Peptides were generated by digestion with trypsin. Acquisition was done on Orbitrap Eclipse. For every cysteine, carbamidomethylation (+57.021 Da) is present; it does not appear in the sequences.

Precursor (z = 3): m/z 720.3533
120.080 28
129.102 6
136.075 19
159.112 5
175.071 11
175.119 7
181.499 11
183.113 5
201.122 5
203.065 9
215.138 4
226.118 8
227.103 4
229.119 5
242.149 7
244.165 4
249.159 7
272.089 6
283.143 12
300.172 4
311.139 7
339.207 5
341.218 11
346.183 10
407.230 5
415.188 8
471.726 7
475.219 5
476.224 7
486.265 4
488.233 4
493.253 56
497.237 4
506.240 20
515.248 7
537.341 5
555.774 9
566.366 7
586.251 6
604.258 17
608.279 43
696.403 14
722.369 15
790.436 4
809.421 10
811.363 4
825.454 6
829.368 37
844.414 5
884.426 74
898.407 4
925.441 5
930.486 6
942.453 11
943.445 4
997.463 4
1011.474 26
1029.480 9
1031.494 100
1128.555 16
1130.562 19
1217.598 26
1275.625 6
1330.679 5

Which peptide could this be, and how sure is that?
- DSSGKEPQISVFYIDFGNR (prob. 0.99)

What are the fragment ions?
120.080 -> imm F, 136.075 -> imm Y, 175.071 -> a2, 175.119 -> y1, 183.113 -> internal IS-H2O, 201.122 -> internal IS, 203.065 -> b2, 226.118 -> internal PQ, 227.103 -> internal EP, 229.119 -> internal ID, 242.149 -> internal QI, 272.089 -> b3-H2O, 283.143 -> internal FY-CO, 311.139 -> internal FY, 346.183 -> y3, 415.188 -> b8^2, 471.726 -> b9^2, 475.219 -> b5, 476.224 -> y4-NH3, 493.253 -> y4, 497.237 -> internal SVFY, 506.240 -> b10-H2O^2, 515.248 -> b10^2, 555.774 -> b11-H2O^2, 586.251 -> b6-H2O, 604.258 -> b6, 608.279 -> y5, 811.363 -> b8-H2O, 829.368 -> b8, 884.426 -> y7, 942.453 -> b9, 1011.474 -> b10-H2O, 1029.480 -> b10, 1031.494 -> y8, 1128.555 -> b11, 1130.562 -> y9, 1217.598 -> y10, 1275.625 -> b12, 1330.679 -> y11

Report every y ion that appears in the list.
y1, y3, y4, y5, y7, y8, y9, y10 and y11.

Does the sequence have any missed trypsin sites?
1 in total, after K5.